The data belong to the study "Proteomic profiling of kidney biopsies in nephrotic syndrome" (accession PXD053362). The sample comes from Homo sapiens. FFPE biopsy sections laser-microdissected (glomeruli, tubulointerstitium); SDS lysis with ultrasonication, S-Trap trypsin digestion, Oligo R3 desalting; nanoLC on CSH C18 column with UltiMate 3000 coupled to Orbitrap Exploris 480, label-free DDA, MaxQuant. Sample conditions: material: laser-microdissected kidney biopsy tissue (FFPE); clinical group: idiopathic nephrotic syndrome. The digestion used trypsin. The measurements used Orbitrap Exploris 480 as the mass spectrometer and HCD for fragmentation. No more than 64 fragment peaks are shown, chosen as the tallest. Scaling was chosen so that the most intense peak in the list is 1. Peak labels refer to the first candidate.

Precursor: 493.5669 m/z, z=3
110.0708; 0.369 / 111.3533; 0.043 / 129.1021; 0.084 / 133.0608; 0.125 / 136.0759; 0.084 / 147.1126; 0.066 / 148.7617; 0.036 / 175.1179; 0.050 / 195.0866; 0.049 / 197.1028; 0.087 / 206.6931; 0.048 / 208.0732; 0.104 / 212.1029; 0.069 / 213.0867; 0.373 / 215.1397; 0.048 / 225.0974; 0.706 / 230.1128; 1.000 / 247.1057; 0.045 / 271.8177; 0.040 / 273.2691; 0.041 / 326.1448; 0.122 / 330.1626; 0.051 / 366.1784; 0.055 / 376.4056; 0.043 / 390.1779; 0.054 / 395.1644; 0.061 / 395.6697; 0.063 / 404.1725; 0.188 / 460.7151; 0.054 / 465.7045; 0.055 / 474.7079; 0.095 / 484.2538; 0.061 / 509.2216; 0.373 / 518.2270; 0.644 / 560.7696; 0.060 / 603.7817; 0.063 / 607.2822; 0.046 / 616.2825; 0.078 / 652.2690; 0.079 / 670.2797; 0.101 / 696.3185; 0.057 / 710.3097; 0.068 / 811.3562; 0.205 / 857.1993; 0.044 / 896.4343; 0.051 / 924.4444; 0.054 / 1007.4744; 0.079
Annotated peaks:
133.0608: y1
230.1128: y2
225.0974: b2
326.1448: b3
670.2797: b7
404.1725: b8^2
460.7151: b9^2
518.2270: b10^2
212.1029: y2-H2O
213.0867: y2-NH3
395.1644: b4-H2O
652.2690: b7-H2O
509.2216: b10-H2O^2
616.2825: b12-H2O^2
197.1028: a2
215.1397: int(IT)
330.1626: int(DIT)
366.1784: int(HLD)
110.0708: immonium H
Best match: SHTSEGAHLDITPN
Estimated confidence: 99%
PTMs: none; Formula: C61H95N19O24; Calculated mass: 1477.6797 Da; Mass error: -0.6 ppm; Matched intensity: 72%; Bonds covered: 8 of 13; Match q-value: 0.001; Protein's organism: Homo sapiens; Neutral mass: 1477.679 Da; Residues the ladder does not order: S1-H2, S4-A7, I11-T12